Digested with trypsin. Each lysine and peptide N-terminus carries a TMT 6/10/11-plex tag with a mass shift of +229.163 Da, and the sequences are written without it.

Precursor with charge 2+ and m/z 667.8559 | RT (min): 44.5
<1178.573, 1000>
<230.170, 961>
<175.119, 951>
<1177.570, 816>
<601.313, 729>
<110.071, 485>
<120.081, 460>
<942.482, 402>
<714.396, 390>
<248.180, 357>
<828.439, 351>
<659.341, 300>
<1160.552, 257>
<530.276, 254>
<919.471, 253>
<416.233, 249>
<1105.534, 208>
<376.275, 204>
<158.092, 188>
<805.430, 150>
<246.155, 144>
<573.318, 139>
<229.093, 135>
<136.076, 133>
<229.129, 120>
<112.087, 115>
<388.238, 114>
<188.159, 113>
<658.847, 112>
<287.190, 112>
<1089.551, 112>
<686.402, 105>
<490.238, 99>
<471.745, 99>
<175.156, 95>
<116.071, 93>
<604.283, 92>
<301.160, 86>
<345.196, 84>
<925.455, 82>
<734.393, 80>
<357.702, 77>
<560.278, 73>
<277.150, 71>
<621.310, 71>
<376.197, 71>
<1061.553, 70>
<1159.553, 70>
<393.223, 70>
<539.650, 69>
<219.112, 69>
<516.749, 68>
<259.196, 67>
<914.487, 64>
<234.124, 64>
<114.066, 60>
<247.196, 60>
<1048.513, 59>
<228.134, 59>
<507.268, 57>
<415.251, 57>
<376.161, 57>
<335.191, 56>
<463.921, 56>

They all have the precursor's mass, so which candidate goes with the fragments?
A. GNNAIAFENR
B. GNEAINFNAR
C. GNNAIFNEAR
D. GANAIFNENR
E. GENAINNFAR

Final answer: E, GENAINNFAR.

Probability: 0.99
Labelled peaks: 112.087: immonium R-NH3; 120.081: immonium F; 158.092: y1-NH3; 175.119: y1; 219.112: int FA; 228.134: int IN; 229.093: int NN; 229.129: y2-NH3; 230.170: cleaved tag; 246.155: y2; 259.196: a1; 287.190: b1; 376.161: int NNF; 376.197: y3-NH3; 388.238: a2; 393.223: y3; 416.233: b2; 490.238: y4-NH3; 507.268: y4; 530.276: b3; 573.318: a4; 601.313: b4; 604.283: y5-NH3; 621.310: y5; 658.847: parent-H2O++; 659.341: parent-NH3++; 686.402: a5; 714.396: b5; 734.393: y6; 805.430: y7; 828.439: b6; 914.487: a7; 919.471: y8; 925.455: b7-NH3; 942.482: b7; 1048.513: y9; 1061.553: a8; 1089.551: b8